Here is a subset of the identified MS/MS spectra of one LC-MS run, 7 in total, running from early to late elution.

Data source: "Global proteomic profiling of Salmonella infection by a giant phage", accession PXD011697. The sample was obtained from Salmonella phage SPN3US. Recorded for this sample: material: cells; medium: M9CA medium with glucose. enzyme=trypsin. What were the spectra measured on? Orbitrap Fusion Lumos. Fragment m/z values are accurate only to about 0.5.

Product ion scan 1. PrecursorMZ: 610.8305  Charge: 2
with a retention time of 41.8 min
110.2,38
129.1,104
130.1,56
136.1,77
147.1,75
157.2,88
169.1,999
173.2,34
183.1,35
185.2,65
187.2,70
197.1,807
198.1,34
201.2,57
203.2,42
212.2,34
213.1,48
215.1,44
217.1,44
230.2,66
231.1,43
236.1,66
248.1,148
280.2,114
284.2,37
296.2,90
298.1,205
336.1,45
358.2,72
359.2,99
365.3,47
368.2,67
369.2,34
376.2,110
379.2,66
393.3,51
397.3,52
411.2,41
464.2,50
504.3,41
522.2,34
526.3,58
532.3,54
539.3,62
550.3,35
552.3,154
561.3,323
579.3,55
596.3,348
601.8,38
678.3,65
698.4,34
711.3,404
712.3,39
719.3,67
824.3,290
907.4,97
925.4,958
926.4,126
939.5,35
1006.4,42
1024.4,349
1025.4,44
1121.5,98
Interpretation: VPVTIDGYQTK
How sure: 99%
Fragment annotation:
110.2,38 "unassigned"
129.1,104 "y1-H2O"
130.1,56 "unassigned"
136.1,77 "imm. Y"
147.1,75 "y1"
157.2,88 "unassigned"
169.1,999 "a2"
173.2,34 "unassigned"
183.1,35 "unassigned"
185.2,65 "unassigned"
187.2,70 "unassigned"
197.1,807 "b2"
198.1,34 "unassigned"
201.2,57 "unassigned"
203.2,42 "unassigned"
212.2,34 "unassigned"
213.1,48 "unassigned"
215.1,44 "unassigned"
217.1,44 "unassigned"
230.2,66 "y2-H2O"
231.1,43 "unassigned"
236.1,66 "unassigned"
248.1,148 "y2"
280.2,114 "unassigned"
284.2,37 "unassigned"
296.2,90 "b3"
298.1,205 "unassigned"
336.1,45 "unassigned"
358.2,72 "y3-H2O"
359.2,99 "y3-NH3"
365.3,47 "unassigned"
368.2,67 "unassigned"
369.2,34 "unassigned"
376.2,110 "y3"
379.2,66 "b4-H2O"
393.3,51 "unassigned"
397.3,52 "b4"
411.2,41 "unassigned"
464.2,50 "unassigned"
504.3,41 "unassigned"
522.2,34 "y4-NH3"
526.3,58 "unassigned"
532.3,54 "unassigned"
539.3,62 "y4"
550.3,35 "unassigned"
552.3,154 "y10-H2O++"
561.3,323 "y10++"
579.3,55 "y5-NH3"
596.3,348 "y5"
601.8,38 "parent-H2O++"
678.3,65 "unassigned"
698.4,34 "unassigned"
711.3,404 "y6"
712.3,39 "y6 isotope"
719.3,67 "unassigned"
824.3,290 "y7"
907.4,97 "y8-H2O"
925.4,958 "y8"
926.4,126 "y8 isotope"
939.5,35 "unassigned"
1006.4,42 "y9-H2O"
1024.4,349 "y9"
1025.4,44 "y9 isotope"
1121.5,98 "y10"

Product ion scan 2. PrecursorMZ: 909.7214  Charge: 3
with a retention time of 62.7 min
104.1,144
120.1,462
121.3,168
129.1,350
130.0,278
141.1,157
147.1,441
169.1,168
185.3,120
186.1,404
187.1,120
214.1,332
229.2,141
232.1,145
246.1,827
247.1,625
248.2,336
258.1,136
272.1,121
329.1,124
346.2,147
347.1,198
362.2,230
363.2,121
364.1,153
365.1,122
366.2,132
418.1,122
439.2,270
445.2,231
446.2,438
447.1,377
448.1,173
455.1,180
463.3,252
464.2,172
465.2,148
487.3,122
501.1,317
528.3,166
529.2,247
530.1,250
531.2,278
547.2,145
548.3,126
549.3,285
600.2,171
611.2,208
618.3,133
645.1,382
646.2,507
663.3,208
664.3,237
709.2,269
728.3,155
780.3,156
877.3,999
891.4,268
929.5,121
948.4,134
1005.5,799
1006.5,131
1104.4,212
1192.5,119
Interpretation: NVGSFDNNDDNVGSGMVGAPAC[+57.0215]GDVMK
How sure: 90%
Fragment annotation:
104.1,144 "imm. M"
120.1,462 "imm. F"
121.3,168 "unassigned"
129.1,350 "y1-H2O"
130.0,278 "unassigned"
141.1,157 "unassigned"
147.1,441 "y1"
169.1,168 "unassigned"
185.3,120 "unassigned"
186.1,404 "a2"
187.1,120 "unassigned"
214.1,332 "b2"
229.2,141 "unassigned"
232.1,145 "unassigned"
246.1,827 "unassigned"
247.1,625 "unassigned"
248.2,336 "unassigned"
258.1,136 "unassigned"
272.1,121 "unassigned"
329.1,124 "unassigned"
346.2,147 "unassigned"
347.1,198 "unassigned"
362.2,230 "unassigned"
363.2,121 "unassigned"
364.1,153 "unassigned"
365.1,122 "unassigned"
366.2,132 "unassigned"
418.1,122 "unassigned"
439.2,270 "y8++"
445.2,231 "unassigned"
446.2,438 "unassigned"
447.1,377 "unassigned"
448.1,173 "unassigned"
455.1,180 "unassigned"
463.3,252 "unassigned"
464.2,172 "unassigned"
465.2,148 "unassigned"
487.3,122 "b5-H2O"
501.1,317 "unassigned"
528.3,166 "unassigned"
529.2,247 "unassigned"
530.1,250 "unassigned"
531.2,278 "y5-H2O"
547.2,145 "unassigned"
548.3,126 "unassigned"
549.3,285 "y5"
600.2,171 "unassigned"
611.2,208 "unassigned"
618.3,133 "y12++"
645.1,382 "unassigned"
646.2,507 "unassigned"
663.3,208 "unassigned"
664.3,237 "unassigned"
709.2,269 "y6"
728.3,155 "unassigned"
780.3,156 "y7"
877.3,999 "y8"
891.4,268 "unassigned"
929.5,121 "unassigned"
948.4,134 "y9"
1005.5,799 "y10"
1006.5,131 "y10 isotope"
1104.4,212 "y11"
1192.5,119 "b11"

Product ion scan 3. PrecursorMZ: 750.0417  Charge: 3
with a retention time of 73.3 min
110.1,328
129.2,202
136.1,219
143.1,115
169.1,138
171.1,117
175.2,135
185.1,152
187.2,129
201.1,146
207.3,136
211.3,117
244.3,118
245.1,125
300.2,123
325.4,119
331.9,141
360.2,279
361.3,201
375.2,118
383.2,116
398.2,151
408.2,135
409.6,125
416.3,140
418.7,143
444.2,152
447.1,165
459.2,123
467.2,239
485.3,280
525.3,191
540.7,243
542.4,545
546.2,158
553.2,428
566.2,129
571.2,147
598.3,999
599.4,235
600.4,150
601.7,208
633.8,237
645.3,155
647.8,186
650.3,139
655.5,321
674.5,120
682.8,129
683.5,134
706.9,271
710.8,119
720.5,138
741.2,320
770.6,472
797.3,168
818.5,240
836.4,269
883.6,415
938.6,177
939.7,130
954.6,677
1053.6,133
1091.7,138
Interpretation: HYDHPVSPM[+15.9949]DVALDIGPGLAK
How sure: 99%
Fragment annotation:
110.1,328 "imm. H"
129.2,202 "y1-H2O"
136.1,219 "imm. Y"
143.1,115 "unassigned"
169.1,138 "unassigned"
171.1,117 "unassigned"
175.2,135 "unassigned"
185.1,152 "unassigned"
187.2,129 "unassigned"
201.1,146 "unassigned"
207.3,136 "unassigned"
211.3,117 "unassigned"
244.3,118 "unassigned"
245.1,125 "unassigned"
300.2,123 "unassigned"
325.4,119 "unassigned"
331.9,141 "unassigned"
360.2,279 "unassigned"
361.3,201 "unassigned"
375.2,118 "b6++"
383.2,116 "unassigned"
398.2,151 "b3-H2O"
408.2,135 "unassigned"
409.6,125 "unassigned"
416.3,140 "b3"
418.7,143 "b7++"
444.2,152 "unassigned"
447.1,165 "unassigned"
459.2,123 "unassigned"
467.2,239 "unassigned"
485.3,280 "y5"
525.3,191 "unassigned"
540.7,243 "unassigned"
542.4,545 "y6"
546.2,158 "unassigned"
553.2,428 "b4"
566.2,129 "unassigned"
571.2,147 "unassigned"
598.3,999 "b10++"
599.4,235 "unassigned"
600.4,150 "unassigned"
601.7,208 "unassigned"
633.8,237 "unassigned"
645.3,155 "unassigned"
647.8,186 "b11++"
650.3,139 "b5"
655.5,321 "y7"
674.5,120 "b12-H2O++"
682.8,129 "unassigned"
683.5,134 "b12++"
706.9,271 "y14++"
710.8,119 "unassigned"
720.5,138 "unassigned"
741.2,320 "unassigned"
770.6,472 "y8"
797.3,168 "unassigned"
818.5,240 "b7-H2O"
836.4,269 "b7"
883.6,415 "y9"
938.6,177 "unassigned"
939.7,130 "unassigned"
954.6,677 "y10"
1053.6,133 "unassigned"
1091.7,138 "unassigned"

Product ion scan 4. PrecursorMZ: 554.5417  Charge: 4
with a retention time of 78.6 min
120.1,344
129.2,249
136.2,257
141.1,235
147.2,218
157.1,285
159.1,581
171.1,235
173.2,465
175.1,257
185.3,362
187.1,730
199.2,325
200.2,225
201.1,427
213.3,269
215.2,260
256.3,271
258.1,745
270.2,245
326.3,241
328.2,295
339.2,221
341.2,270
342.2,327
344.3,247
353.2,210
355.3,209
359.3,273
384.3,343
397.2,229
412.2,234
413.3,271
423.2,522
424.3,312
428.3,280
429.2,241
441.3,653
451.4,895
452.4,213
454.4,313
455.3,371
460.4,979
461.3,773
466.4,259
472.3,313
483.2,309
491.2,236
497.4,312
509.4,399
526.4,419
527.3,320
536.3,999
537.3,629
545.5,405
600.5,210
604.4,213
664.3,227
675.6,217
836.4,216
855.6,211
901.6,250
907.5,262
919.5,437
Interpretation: GEAIGVIAAQSIGEPGTQLTM[+15.9949]R
How sure: 90%
Fragment annotation:
120.1,344 "unassigned"
129.2,249 "unassigned"
136.2,257 "unassigned"
141.1,235 "unassigned"
147.2,218 "unassigned"
157.1,285 "y1-H2O"
159.1,581 "a2"
171.1,235 "unassigned"
173.2,465 "unassigned"
175.1,257 "y1"
185.3,362 "unassigned"
187.1,730 "b2"
199.2,325 "unassigned"
200.2,225 "unassigned"
201.1,427 "unassigned"
213.3,269 "unassigned"
215.2,260 "unassigned"
256.3,271 "unassigned"
258.1,745 "b3"
270.2,245 "unassigned"
326.3,241 "unassigned"
328.2,295 "unassigned"
339.2,221 "unassigned"
341.2,270 "unassigned"
342.2,327 "unassigned"
344.3,247 "unassigned"
353.2,210 "b4-H2O"
355.3,209 "unassigned"
359.3,273 "unassigned"
384.3,343 "unassigned"
397.2,229 "unassigned"
412.2,234 "unassigned"
413.3,271 "unassigned"
423.2,522 "y3"
424.3,312 "unassigned"
428.3,280 "b5"
429.2,241 "unassigned"
441.3,653 "unassigned"
451.4,895 "unassigned"
452.4,213 "unassigned"
454.4,313 "unassigned"
455.3,371 "unassigned"
460.4,979 "y8++"
461.3,773 "unassigned"
466.4,259 "unassigned"
472.3,313 "unassigned"
483.2,309 "unassigned"
491.2,236 "unassigned"
497.4,312 "unassigned"
509.4,399 "unassigned"
526.4,419 "unassigned"
527.3,320 "unassigned"
536.3,999 "y4"
537.3,629 "unassigned"
545.5,405 "unassigned"
600.5,210 "unassigned"
604.4,213 "unassigned"
664.3,227 "y5"
675.6,217 "unassigned"
836.4,216 "unassigned"
855.6,211 "unassigned"
901.6,250 "unassigned"
907.5,262 "unassigned"
919.5,437 "y8"

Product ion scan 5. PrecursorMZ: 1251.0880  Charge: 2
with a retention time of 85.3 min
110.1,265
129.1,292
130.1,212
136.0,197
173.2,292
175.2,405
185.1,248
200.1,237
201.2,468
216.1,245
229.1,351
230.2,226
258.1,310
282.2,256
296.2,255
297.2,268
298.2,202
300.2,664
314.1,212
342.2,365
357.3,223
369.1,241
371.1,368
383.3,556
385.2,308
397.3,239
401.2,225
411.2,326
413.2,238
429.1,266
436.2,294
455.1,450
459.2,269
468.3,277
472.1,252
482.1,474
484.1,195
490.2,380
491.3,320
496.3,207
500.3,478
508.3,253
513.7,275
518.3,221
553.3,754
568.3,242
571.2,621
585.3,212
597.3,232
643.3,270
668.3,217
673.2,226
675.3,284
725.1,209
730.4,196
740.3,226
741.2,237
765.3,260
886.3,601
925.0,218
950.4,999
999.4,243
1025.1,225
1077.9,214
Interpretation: SIVEAALLDTM[+15.9949]YDLPSM[+15.9949]EDVEK
How sure: 90%
Fragment annotation:
110.1,265 "unassigned"
129.1,292 "y1-H2O"
130.1,212 "unassigned"
136.0,197 "imm. Y"
173.2,292 "a2"
175.2,405 "unassigned"
185.1,248 "unassigned"
200.1,237 "unassigned"
201.2,468 "b2"
216.1,245 "unassigned"
229.1,351 "unassigned"
230.2,226 "unassigned"
258.1,310 "y2-H2O"
282.2,256 "b3-H2O"
296.2,255 "unassigned"
297.2,268 "unassigned"
298.2,202 "unassigned"
300.2,664 "b3"
314.1,212 "unassigned"
342.2,365 "unassigned"
357.3,223 "unassigned"
369.1,241 "unassigned"
371.1,368 "unassigned"
383.3,556 "unassigned"
385.2,308 "unassigned"
397.3,239 "unassigned"
401.2,225 "a4"
411.2,326 "b4-H2O"
413.2,238 "unassigned"
429.1,266 "b4"
436.2,294 "unassigned"
455.1,450 "unassigned"
459.2,269 "unassigned"
468.3,277 "unassigned"
472.1,252 "unassigned"
482.1,474 "unassigned"
484.1,195 "unassigned"
490.2,380 "y4"
491.3,320 "unassigned"
496.3,207 "unassigned"
500.3,478 "b5"
508.3,253 "unassigned"
513.7,275 "unassigned"
518.3,221 "unassigned"
553.3,754 "b6-H2O"
568.3,242 "unassigned"
571.2,621 "b6"
585.3,212 "unassigned"
597.3,232 "unassigned"
643.3,270 "unassigned"
668.3,217 "unassigned"
673.2,226 "unassigned"
675.3,284 "unassigned"
725.1,209 "unassigned"
730.4,196 "unassigned"
740.3,226 "unassigned"
741.2,237 "unassigned"
765.3,260 "unassigned"
886.3,601 "unassigned"
925.0,218 "unassigned"
950.4,999 "y8"
999.4,243 "unassigned"
1025.1,225 "unassigned"
1077.9,214 "unassigned"

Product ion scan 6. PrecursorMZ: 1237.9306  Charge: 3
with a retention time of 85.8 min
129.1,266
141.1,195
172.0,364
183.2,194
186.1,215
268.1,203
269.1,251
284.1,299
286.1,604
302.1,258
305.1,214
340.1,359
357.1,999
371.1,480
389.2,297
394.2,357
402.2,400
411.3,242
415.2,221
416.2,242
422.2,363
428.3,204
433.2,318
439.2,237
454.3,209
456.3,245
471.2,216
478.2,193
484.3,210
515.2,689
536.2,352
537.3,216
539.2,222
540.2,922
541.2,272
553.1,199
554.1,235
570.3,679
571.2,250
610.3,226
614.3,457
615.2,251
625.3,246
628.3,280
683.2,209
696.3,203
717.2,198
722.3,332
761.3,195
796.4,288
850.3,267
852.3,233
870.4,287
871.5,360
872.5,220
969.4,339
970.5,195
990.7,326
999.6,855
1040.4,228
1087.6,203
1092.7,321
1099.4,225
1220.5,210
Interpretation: NGNAVDYQTGPIIWGEPGTNGQHAFYQLIHQGTK
How sure: 90%
Fragment annotation:
129.1,266 "y1-H2O"
141.1,195 "unassigned"
172.0,364 "b2"
183.2,194 "unassigned"
186.1,215 "unassigned"
268.1,203 "b3-H2O"
269.1,251 "b3-NH3"
284.1,299 "unassigned"
286.1,604 "b3"
302.1,258 "unassigned"
305.1,214 "y3"
340.1,359 "b4-NH3"
357.1,999 "b4"
371.1,480 "unassigned"
389.2,297 "unassigned"
394.2,357 "unassigned"
402.2,400 "unassigned"
411.3,242 "unassigned"
415.2,221 "y4-H2O"
416.2,242 "y4-NH3"
422.2,363 "unassigned"
428.3,204 "unassigned"
433.2,318 "y4"
439.2,237 "b5-NH3"
454.3,209 "unassigned"
456.3,245 "b5"
471.2,216 "unassigned"
478.2,193 "unassigned"
484.3,210 "unassigned"
515.2,689 "unassigned"
536.2,352 "unassigned"
537.3,216 "unassigned"
539.2,222 "unassigned"
540.2,922 "unassigned"
541.2,272 "unassigned"
553.1,199 "unassigned"
554.1,235 "b6-NH3"
570.3,679 "y5"
571.2,250 "unassigned"
610.3,226 "unassigned"
614.3,457 "unassigned"
615.2,251 "unassigned"
625.3,246 "unassigned"
628.3,280 "unassigned"
683.2,209 "y6"
696.3,203 "unassigned"
717.2,198 "b7-NH3"
722.3,332 "unassigned"
761.3,195 "unassigned"
796.4,288 "y7"
850.3,267 "unassigned"
852.3,233 "unassigned"
870.4,287 "unassigned"
871.5,360 "y15++"
872.5,220 "unassigned"
969.4,339 "unassigned"
970.5,195 "unassigned"
990.7,326 "unassigned"
999.6,855 "unassigned"
1040.4,228 "unassigned"
1087.6,203 "y9"
1092.7,321 "unassigned"
1099.4,225 "b11-H2O"
1220.5,210 "unassigned"

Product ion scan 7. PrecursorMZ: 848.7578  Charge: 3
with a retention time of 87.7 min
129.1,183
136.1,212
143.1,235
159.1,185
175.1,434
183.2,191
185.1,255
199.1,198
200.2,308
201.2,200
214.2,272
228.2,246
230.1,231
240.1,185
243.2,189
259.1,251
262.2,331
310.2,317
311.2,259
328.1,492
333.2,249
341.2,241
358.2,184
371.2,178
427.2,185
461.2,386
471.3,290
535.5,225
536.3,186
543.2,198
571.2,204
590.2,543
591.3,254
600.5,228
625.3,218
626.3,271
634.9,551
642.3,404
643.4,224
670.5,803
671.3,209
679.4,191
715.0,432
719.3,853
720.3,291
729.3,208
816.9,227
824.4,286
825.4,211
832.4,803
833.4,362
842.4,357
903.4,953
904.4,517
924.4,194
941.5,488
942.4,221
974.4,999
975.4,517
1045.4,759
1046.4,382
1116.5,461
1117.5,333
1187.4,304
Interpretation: VTQQNASLVEESAAAAAALEEQASR
How sure: 99%
Fragment annotation:
129.1,183 "unassigned"
136.1,212 "unassigned"
143.1,235 "unassigned"
159.1,185 "unassigned"
175.1,434 "y1"
183.2,191 "unassigned"
185.1,255 "unassigned"
199.1,198 "unassigned"
200.2,308 "unassigned"
201.2,200 "unassigned"
214.2,272 "unassigned"
228.2,246 "unassigned"
230.1,231 "unassigned"
240.1,185 "unassigned"
243.2,189 "unassigned"
259.1,251 "unassigned"
262.2,331 "y2"
310.2,317 "unassigned"
311.2,259 "unassigned"
328.1,492 "unassigned"
333.2,249 "y3"
341.2,241 "unassigned"
358.2,184 "unassigned"
371.2,178 "unassigned"
427.2,185 "unassigned"
461.2,386 "y4"
471.3,290 "unassigned"
535.5,225 "unassigned"
536.3,186 "unassigned"
543.2,198 "a5"
571.2,204 "b5"
590.2,543 "y5"
591.3,254 "y5 isotope"
600.5,228 "unassigned"
625.3,218 "b6-NH3"
626.3,271 "unassigned"
634.9,551 "b12-H2O++"
642.3,404 "b6"
643.4,224 "b6 isotope"
670.5,803 "b13-H2O++"
671.3,209 "unassigned"
679.4,191 "b13++"
715.0,432 "b14++"
719.3,853 "y6"
720.3,291 "y6 isotope"
729.3,208 "b7"
816.9,227 "unassigned"
824.4,286 "b8-H2O"
825.4,211 "unassigned"
832.4,803 "y7"
833.4,362 "y7 isotope"
842.4,357 "b8"
903.4,953 "y8"
904.4,517 "y8 isotope"
924.4,194 "b9-NH3"
941.5,488 "b9"
942.4,221 "b9 isotope"
974.4,999 "y9"
975.4,517 "y9 isotope"
1045.4,759 "y10"
1046.4,382 "y10 isotope"
1116.5,461 "y11"
1117.5,333 "y11 isotope"
1187.4,304 "y12"